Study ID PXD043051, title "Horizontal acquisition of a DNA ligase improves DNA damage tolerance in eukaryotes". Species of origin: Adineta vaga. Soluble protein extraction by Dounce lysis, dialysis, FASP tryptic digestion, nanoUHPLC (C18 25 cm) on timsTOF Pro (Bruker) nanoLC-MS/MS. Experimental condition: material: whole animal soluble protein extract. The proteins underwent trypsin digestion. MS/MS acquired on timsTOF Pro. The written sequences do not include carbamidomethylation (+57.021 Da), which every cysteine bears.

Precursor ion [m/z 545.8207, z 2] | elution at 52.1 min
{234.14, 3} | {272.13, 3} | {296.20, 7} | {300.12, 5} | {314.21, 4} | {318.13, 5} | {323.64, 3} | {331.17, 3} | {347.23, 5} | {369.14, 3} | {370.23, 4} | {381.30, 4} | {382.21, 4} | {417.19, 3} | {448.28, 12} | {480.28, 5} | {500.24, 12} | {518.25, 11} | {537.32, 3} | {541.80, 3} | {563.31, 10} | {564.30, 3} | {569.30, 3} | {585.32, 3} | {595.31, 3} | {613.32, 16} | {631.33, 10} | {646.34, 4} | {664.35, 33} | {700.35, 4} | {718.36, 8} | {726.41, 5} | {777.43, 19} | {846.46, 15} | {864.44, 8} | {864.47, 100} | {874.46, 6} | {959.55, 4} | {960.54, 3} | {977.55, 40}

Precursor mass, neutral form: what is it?
The m/z less the proton mass (1.00728), all multiplied by 2, is 1089.627 Da.

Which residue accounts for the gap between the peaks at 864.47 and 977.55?
A difference of 113.08 is observed; it matches leucine or isoleucine (L/I), residue mass 113.08.

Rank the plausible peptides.
ILSLTDTLSK, probability 0.99

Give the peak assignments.
y2 234.14, b3-18 296.20, internal-TDT-18 300.12, b3 314.21, internal-TDT 318.13, y3 347.23, y4 448.28, y9-18^2 480.28, y5 563.31, y6-18 646.34, y6 664.35, b7-18 726.41, y7 777.43, y8-18 846.46, y8 864.47, y9-18 959.55, y9 977.55